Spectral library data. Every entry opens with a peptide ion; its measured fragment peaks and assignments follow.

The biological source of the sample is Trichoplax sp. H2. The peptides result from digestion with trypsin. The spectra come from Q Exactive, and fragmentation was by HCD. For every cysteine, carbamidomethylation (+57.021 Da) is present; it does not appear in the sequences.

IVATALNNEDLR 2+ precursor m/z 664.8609
1116.56   46 = y10
1101.55   7
1099.53   3 = y10-NH3
1045.52   19 = y9
944.48   28 = y8
889.50   4
873.44   34 = y7
856.40   2
787.39   2
760.36   26 = y6
743.33   3 = y6-NH3
646.31   5 = y5
607.82   2
603.29   2
551.29   16
549.77   2 = y10-H2O 2+
532.27   2 = y4
456.28   6 = b5
438.27   6 = b5-H2O
437.22   2 = y7 2+
410.28   2
403.23   3 = y3
385.24   3 = b4
367.23   7 = b4-H2O
357.21   3 = internal ATAL
357.17   3
343.20   3 = internal VATA
325.19   6
288.20   33 = y2
284.20   12 = b3
272.16   2 = internal VAT
268.16   2
254.15   5 = internal VAT-H2O
244.13   3 = internal ATA
244.09   2 = internal NE
234.12   3
228.13   6 = internal LN
227.17   3
226.12   14 = internal ATA-H2O
213.16   63 = b2
213.14   2
213.09   3
201.12   3
199.18   17
185.16   100 = a2
185.13   2 = internal AL
185.09   2
175.12   16 = y1
173.13   3
173.09   9 = internal AT
171.11   2 = internal VA
159.11   2
157.13   3 = internal AL-CO
155.08   3 = internal AT-H2O
147.11   3
145.10   5 = internal AT-CO
136.08   5
129.10   8
120.08   3
110.07   2
104.94   2
101.07   2
100.08   2
96.75   7
Estimated confidence: near certain, 99%

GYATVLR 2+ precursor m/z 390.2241
761.85   2
559.35   11 = y5
538.30   7
534.08   2
503.76   2
488.32   10 = y4
442.27   2
435.27   2
387.27   2 = y3
381.22   2 = precursor-H2O 2+
372.21   2
333.20   2
330.14   2
322.19   17
319.12   2
271.17   2 = y2-NH3
261.97   2
250.12   2
226.12   3
221.09   10 = b2
215.14   9
207.11   3
201.12   3 = internal TV
199.18   2
197.13   3
193.10   52 = a2
187.14   10
175.12   24 = y1
173.13   6 = internal TV-CO
173.09   2 = internal AT
169.13   2
159.09   2
158.09   3 = y1-NH3
157.13   3
157.06   2
147.11   18
147.04   2
143.12   8
136.08   51 = Imm-Y
132.08   2
130.09   10
129.10   33
129.07   2
120.08   18
115.09   3
112.09   2 = Imm-R-NH3
110.07   9
107.05   3
102.06   6
101.07   6
96.75   7
88.04   6
87.06   14
86.10   100 = Imm-L/I
85.04   2
84.08   30
84.05   17
74.06   11 = Imm-T
72.08   23 = Imm-V
70.07   27
70.03   6
69.07   2
60.05   6
56.05   11
Estimated confidence: very likely, 90%